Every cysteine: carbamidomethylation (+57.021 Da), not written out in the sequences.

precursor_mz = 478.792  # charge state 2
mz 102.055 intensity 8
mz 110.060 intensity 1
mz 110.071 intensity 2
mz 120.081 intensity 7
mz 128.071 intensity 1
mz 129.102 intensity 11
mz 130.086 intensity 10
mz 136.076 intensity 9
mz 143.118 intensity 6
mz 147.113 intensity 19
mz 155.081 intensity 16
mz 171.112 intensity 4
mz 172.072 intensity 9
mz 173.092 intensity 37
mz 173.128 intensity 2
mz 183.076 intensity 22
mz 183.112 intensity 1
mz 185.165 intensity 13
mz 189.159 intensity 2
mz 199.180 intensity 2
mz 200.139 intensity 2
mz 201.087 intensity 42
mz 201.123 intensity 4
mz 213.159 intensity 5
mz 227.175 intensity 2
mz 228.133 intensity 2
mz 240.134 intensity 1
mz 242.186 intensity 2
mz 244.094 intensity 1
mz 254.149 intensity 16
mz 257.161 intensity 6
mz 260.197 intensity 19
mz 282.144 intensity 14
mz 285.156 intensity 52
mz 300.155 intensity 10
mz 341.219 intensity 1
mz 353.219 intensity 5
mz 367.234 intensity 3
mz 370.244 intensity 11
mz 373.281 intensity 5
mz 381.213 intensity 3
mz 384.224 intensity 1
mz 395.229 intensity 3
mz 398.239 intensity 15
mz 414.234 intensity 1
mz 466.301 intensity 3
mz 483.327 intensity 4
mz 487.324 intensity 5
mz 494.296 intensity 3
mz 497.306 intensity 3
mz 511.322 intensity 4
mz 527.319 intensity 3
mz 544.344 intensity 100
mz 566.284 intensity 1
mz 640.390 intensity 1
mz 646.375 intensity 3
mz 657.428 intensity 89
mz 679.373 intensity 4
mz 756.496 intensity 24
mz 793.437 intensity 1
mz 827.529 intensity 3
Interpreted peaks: {"a1": 102.055, "y1-H2O": 129.102, "y1-NH3": 130.086, "internal AV-CO": 143.118, "y1": 147.113, "internal AV": 171.112, "internal GN": 172.072, "a2": 173.092, "b2-H2O": 183.076, "internal VL-CO": 185.165, "internal LL-CO": 199.180, "internal NL-CO": 200.139, "b2": 201.087, "internal VL": 213.159, "internal LL": 227.175, "internal NL": 228.133, "y2-H2O": 242.186, "y2": 260.197, "b3-H2O": 282.144, "internal LGN": 285.156, "b3": 300.155, "internal NLL": 341.219, "y3": 373.281, "internal VLGN": 384.224, "b4-H2O": 395.229, "internal LGNL": 398.239, "y4": 487.324, "y5-NH3": 527.319, "y5": 544.344, "y6": 657.428, "b7-H2O": 679.373, "y7": 756.496, "b8-NH3": 793.437, "y8": 827.529}
Candidate: EAVLGNLLK [confident]
Chemical formula: C43H77N11O13
Share of listed intensity explained: 82%
Backbone bonds with an ion: 8 of 8
Protein match: V-type proton ATPase subunit G (atp6v1g1, Q6PBR5)
Location: 93-101
Species: Danio rerio
Neutral mass: 955.569 Da
Order taken from the database: none

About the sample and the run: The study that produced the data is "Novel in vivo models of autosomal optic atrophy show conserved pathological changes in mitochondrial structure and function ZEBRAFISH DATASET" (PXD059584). Origin (species): Danio rerio. Sample details: material: larval heads. Peptides were generated by digestion with trypsin. Tandem mass spectra were obtained on Q Exactive. Fragment peaks have been charge-reduced to 1+ wherever their charge could be determined.